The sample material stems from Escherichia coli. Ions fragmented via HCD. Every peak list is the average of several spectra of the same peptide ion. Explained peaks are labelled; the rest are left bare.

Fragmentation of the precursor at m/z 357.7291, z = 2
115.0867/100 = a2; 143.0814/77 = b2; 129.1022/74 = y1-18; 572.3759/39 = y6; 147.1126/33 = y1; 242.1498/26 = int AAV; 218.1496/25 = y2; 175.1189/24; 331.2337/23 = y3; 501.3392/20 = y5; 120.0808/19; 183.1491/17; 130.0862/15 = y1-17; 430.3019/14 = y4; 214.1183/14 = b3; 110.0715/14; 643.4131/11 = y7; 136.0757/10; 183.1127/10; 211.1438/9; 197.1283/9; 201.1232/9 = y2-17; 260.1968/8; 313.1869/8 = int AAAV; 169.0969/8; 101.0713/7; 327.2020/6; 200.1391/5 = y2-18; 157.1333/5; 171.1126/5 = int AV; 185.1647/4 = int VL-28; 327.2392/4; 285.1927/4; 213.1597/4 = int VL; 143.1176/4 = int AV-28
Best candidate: AAAAVLAK
Probability correct: 99%
Calculated monoisotopic mass: 713.4436 Da | Backbone bonds with an ion: 7 of 7